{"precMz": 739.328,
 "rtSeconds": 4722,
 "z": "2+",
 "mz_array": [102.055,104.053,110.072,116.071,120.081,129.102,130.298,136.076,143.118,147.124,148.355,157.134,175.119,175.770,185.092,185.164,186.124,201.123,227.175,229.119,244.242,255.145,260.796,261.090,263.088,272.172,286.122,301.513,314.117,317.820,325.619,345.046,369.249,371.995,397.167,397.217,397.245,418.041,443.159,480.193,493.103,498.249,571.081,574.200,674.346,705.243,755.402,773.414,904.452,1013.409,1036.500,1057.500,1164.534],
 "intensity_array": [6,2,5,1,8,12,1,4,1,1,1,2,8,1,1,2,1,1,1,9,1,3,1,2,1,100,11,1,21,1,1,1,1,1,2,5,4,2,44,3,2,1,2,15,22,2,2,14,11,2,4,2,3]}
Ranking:
* C[Pyro-carbamidomethyl]AVEMMVSSIDPR | 70%
Fragment ions:
| m/z | ion |
|---|---|
| 175.119 | y1 +R |
| 272.172 | y2 +P |
| 674.346 | y6 |
| 773.414 | y7 +V |
| 904.452 | y8 +M |
| 1164.534 | y10 +EM |
| 314.117 | b3 +C[Pyro-carbamidomethyl]AV |
| 443.159 | b4 +E |
| 574.200 | b5 +M |
| 705.243 | b6 +M |
| 255.145 | y2-NH3 |
| 755.402 | y7-H2O |
| 286.122 | a3 |
| 201.123 | internal SI |
| 229.119 | internal VE |
| 261.090 | internal EM |
| 263.088 | internal MM |
| 102.055 | imm E |
| 104.053 | imm M |

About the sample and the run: Species: Schistosoma mansoni. The sample: material: esophageal fragment; time: adult, 45 days after mouse infection. The digestion used trypsin.